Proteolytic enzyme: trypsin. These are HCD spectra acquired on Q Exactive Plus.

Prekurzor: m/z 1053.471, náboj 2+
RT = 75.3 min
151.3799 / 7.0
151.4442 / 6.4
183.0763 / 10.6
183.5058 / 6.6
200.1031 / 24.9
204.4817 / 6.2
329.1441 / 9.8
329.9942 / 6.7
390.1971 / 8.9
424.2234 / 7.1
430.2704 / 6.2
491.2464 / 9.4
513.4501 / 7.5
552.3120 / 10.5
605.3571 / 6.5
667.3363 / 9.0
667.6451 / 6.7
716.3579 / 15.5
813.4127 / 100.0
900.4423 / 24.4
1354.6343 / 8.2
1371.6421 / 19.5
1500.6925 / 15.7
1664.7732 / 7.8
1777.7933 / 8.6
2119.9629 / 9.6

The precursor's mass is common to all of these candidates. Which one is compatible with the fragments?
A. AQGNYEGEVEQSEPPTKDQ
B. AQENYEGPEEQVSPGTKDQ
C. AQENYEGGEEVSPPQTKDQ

Answer C: AQENYEGGEEVSPPQTKDQ. Ion types: b and y; matched: 3 for A, 7 for B and 10 for C.

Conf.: 99%
Marked peaks:
183.0763: b2-NH3
200.1031: b2
329.1441: b3
390.1971: y3
491.2464: y4
552.3120: int(PPQTK)
716.3579: y6
813.4127: y7
900.4423: y8
1371.6421: y13
1500.6925: y14
1777.7933: y16